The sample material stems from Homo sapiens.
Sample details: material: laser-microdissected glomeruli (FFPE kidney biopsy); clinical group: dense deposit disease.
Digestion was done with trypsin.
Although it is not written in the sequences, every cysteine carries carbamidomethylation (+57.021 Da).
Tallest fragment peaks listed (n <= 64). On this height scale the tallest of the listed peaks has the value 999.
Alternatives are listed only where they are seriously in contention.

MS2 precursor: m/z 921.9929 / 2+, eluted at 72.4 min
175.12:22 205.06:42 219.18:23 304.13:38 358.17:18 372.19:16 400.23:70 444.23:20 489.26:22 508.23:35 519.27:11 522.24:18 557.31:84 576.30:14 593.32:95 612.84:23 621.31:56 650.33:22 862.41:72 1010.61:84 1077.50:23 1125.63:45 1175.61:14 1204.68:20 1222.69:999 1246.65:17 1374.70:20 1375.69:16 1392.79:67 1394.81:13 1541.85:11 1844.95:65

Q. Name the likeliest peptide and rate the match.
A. GM[Oxidation]VFGIPDGVLELVPQR, 99%

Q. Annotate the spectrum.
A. {"175.12": "y1 +R", "400.23": "y3 +PQ", "1010.61": "y9", "1125.63": "y10 +D", "1222.69": "y11 +P", "1392.79": "y13 +GI", "205.06": "b2 +GM[Oxidation]", "304.13": "b3 +V", "508.23": "b5 +FG", "621.31": "b6 +I", "1204.68": "y11-H2O", "444.23": "b5-CH4SO", "557.31": "b6-CH4SO", "593.32": "a6"}